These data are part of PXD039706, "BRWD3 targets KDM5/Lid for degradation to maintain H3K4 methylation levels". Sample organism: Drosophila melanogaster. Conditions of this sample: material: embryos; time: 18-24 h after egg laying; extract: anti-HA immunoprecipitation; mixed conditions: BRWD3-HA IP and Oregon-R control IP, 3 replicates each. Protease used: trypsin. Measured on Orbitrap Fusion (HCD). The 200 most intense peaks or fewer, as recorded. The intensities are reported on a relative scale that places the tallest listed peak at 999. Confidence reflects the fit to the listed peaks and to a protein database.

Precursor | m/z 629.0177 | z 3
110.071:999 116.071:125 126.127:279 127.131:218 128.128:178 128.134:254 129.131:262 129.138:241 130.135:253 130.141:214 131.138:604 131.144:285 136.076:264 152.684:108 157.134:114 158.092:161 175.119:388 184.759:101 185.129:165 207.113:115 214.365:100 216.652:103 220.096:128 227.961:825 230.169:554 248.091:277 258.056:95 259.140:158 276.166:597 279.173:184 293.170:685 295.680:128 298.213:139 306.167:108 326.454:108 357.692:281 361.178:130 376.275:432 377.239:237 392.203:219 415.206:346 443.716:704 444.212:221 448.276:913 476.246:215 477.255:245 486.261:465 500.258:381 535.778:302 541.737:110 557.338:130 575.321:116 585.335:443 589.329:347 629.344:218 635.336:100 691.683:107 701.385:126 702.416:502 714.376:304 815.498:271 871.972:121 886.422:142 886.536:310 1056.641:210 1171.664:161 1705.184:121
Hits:
* [TMT6plex]-FAHEN[Deamidated]GIALIIAETR: 0.99
Mods: a TMT 6/10/11-plex tag on the N-terminus and deamidation on N5; Chemical formula: C82[13C]4H138N21[15N]O25; Calculated mass: 1884.0308 Da; Mass error: +0.2 ppm; Bond coverage: 13 of 14; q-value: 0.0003; Protein: E1 ubiquitin-activating enzyme (Uba1, Q8T0L3); Protein positions: 323-337; Taxon: Drosophila melanogaster; Order not shown by the fragments: A12-E13
Annotated peaks: immonium H 110.07; reporter ion 126.13; reporter ion 127.13; reporter ion 128.13; reporter ion 128.13; reporter ion 129.13; reporter ion 129.14; reporter ion 130.14; reporter ion 130.14; reporter ion 131.14; reporter ion 131.14; int. IA-CO 157.13; y(1)-NH3+ 158.09; y(1)+ 175.12; int. IA 185.13; cleaved tag 230.17; y(2)-NH3+ 259.14; y(2)+ 276.17; b(3)++ 293.17; int. IAL 298.21; b(4)++ 357.69; b(1)+ 377.24; b(5)++ 415.21; b(6)++ 443.72; b(2)+ 448.28; y(4)+ 476.25; b(7)++ 500.26; b(8)++ 535.78; a(3)+ 557.34; b(3)+ 585.34; y(5)+ 589.33; y(6)+ 702.42; b(4)+ 714.38; y(7)+ 815.50; b(6)+ 886.42; y(8)+ 886.54; y(10)+ 1056.64; y(11)+ 1171.66